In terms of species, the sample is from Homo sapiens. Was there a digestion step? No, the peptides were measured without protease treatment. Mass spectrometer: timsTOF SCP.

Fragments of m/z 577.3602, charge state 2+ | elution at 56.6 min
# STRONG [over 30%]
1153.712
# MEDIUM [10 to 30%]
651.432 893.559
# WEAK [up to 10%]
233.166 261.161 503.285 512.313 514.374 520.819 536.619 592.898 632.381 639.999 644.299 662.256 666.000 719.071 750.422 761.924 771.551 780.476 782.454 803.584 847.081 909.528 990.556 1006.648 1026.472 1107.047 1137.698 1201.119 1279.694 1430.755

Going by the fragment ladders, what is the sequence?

Given a precursor m/z of 577.3602 and a charge of 2+, the neutral mass equals 1152.706 Da.

y ions read from the C-terminal end; the starting point is water plus a proton (19.018):
y ion 514.374: +495.356 = unidentified residues
y ion 651.432: +137.058 = H
y ion 780.476: +129.044 = E
y ion 893.559: +113.083 = L/I
y ion 1006.648: +113.089 = L/I
The gap from the last y ion to the whole peptide (MH+) is 147.07, which corresponds to F

For the b series, read from the N-terminus and start from a proton (1.007):
b2 261.161: +260.154 = maybe F + L/I; order not shown
b4 503.285: +242.124 = maybe E + L/I, or K + N; order not shown
b ion 909.528: +406.243 = unidentified residues
From the end of the b ladder to the whole peptide (MH+, less water): 226.17 = possibly L/I + L/I

Joining the ladders at b 909.528 and y 514.374: 269.18 = maybe L/I + R; order not shown

The steps fix FLLEH[gap 269.18][gap 226.17], where a mass stands for residues that they leave open. I and L are not distinguished.

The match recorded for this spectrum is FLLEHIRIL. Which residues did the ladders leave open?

269.18 Da is IR, whose residues add up to 269.185.
226.17 Da is IL, whose residues add up to 226.168.
The peptide's calculated mass is 1152.702 Da.

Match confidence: very high, 99%
Ion assignments: 514.374 = y4, 651.432 = y5, 780.476 = y6, 893.559 = y7, 1006.648 = y8, 261.161 = b2, 503.285 = b4, 909.528 = b7, 233.166 = a2, 1153.712 = precursor